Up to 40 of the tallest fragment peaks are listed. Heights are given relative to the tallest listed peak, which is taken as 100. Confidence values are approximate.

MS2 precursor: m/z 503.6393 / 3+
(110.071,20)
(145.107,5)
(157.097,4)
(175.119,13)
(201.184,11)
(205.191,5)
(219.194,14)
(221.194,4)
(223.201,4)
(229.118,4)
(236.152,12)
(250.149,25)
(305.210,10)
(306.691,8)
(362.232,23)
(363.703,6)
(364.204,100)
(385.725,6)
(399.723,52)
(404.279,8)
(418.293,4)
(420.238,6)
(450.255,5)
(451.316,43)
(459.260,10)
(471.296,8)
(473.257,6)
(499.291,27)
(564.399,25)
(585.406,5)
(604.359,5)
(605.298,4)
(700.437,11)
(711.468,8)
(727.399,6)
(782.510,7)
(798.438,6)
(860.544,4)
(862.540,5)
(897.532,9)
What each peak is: y1 +K[+304.2054] at 451.316, y2 +L at 564.399, y3 +F at 711.468, y4 +A at 782.510, y5 +D at 897.532, b1 +[+304.2054]-G at 362.232, b2 +H at 499.291, b2++ at 250.149, b3++ +L at 306.691, b4 +D at 727.399, b4++ at 364.204, b5 +A at 798.438, b5++ at 399.723, b6++ +F at 473.257, a2 at 471.296, internal LD at 229.118, immonium H at 110.071, cleaved tag at 305.210
First choice: [+304.2054]-GHLDAFLK[+304.2054]
Conf.: very strong
Formula: C56[13C]14H113N17[15N]2O17
Monoisotopic mass: 1507.8972 Da
Error: -0.8 ppm
Share of listed intensity explained: 72%
Bonds covered: 7 of 7
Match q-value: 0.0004
Protein match: CCR4-Not complex component Not1 C-terminal domain-containing protein (PHATR_10354, B5Y5J2)
Location: 479-486
Species: Phaeodactylum tricornutum
Measured neutral mass: 1507.896 Da
Stretches of unproven order: none

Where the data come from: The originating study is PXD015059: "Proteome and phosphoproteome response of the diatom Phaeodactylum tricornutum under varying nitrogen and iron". This sample is of Phaeodactylum tricornutum origin. Experimental condition: material: cells. Cleaved with trypsin. Acquisition was done on LTQ Orbitrap Velos.